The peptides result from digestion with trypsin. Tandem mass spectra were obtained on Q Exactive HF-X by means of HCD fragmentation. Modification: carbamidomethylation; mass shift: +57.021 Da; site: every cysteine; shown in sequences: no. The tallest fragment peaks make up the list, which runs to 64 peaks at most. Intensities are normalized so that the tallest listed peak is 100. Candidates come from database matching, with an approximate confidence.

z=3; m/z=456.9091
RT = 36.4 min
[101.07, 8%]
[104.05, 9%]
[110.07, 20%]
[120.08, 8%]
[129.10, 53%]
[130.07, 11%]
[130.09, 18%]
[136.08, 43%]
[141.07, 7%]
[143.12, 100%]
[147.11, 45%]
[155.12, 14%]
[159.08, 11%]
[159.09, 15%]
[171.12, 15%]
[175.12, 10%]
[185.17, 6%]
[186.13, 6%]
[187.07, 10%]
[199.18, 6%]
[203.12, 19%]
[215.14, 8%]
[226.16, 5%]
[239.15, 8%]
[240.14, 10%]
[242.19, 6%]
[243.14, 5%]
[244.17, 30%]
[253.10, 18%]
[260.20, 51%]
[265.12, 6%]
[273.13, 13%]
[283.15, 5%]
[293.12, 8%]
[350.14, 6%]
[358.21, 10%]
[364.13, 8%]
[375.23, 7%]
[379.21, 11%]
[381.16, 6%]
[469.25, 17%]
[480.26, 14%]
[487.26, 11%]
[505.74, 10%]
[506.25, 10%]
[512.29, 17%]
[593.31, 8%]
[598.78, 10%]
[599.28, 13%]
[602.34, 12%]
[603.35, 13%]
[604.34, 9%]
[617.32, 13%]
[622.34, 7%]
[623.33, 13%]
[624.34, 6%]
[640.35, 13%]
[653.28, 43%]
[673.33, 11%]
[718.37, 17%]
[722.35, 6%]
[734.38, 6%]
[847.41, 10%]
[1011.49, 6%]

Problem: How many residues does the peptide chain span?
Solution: It contains 11 residues.

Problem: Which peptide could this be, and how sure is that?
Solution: KQPDLNWENPK 0.99

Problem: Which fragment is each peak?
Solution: 101.07: Q immonium, 120.08: b2-H2O++, 129.10: y1-H2O, 130.09: y1-NH3, 147.11: y1, 159.09: W immonium, 226.16: y2-H2O, 239.15: b2-H2O, 240.14: b2-NH3, 244.17: y2, 358.21: y3, 469.25: b4, 487.26: y4, 673.33: y5
Probable co-eluting peptide: GIGEYETHTGFR (3+), giving 171.12: b2, 175.12: y1, 379.21: y3, 480.26: y4, 617.32: y5, 718.37: y6, 847.41: y7